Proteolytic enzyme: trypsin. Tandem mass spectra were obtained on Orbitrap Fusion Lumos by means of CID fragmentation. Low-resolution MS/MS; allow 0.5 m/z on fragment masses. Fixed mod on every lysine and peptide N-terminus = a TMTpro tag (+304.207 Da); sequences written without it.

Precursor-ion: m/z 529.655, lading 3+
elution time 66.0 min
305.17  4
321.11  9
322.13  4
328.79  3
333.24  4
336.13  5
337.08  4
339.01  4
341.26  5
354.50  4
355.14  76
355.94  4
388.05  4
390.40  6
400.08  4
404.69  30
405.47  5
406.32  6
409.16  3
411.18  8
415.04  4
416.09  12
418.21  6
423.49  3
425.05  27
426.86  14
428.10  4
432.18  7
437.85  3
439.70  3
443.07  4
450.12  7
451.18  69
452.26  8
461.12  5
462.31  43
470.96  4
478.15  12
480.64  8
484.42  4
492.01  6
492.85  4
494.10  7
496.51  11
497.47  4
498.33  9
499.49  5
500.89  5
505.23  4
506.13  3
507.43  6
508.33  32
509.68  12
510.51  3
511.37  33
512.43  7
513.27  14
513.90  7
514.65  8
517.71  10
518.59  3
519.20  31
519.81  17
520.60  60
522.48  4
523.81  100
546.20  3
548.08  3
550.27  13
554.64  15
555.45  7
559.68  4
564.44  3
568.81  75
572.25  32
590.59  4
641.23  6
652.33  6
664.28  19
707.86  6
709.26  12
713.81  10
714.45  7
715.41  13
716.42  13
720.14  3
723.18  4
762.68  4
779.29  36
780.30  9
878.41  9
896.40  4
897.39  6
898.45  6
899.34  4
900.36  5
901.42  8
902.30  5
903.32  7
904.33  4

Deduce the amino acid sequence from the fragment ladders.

Neutral precursor mass: 1585.943 Da, from m/z 529.655 at charge 3+.

From a start of water plus a proton (19.018), the y ions read from the C-terminal end:
y1 451.18: +432.16 = K(+304.21)
y2 550.27: +99.09 = V
y3 664.28: +114.01 = N
y4 779.29: +115.01 = D
y5 878.41: +99.12 = V
What remains between the final y ion and the whole peptide (MH+)? 708.54 = residues not identified by this step

b ions: N-terminus first, starting mass one proton (1.007):
b 572.25: +571.24 = residues not identified by this step
b 709.26: +137.01 = H

From these steps alone: <gap 571.24>HVDNVK.

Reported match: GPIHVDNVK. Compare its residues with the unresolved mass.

571.24 = [TMTpro]-GPI (calculated 571.365)
The whole peptide comes to 1585.944 Da, against 1585.943 measured.

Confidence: confident, 99%
Fragment matches:
m/z 355.14: b(4)²⁺
m/z 404.69: b(5)²⁺
m/z 451.18: y(1)
m/z 452.26: y(1) 13C
m/z 462.31: b(6)²⁺
m/z 508.33: y(6)²⁺
m/z 519.20: b(7)²⁺
m/z 523.81: p-H2O³⁺
m/z 550.27: y(2)
m/z 568.81: b(8)²⁺
m/z 572.25: b(3)
m/z 664.28: y(3)
m/z 709.26: b(4)
m/z 779.29: y(4)
m/z 780.30: y(4) 13C
m/z 878.41: y(5)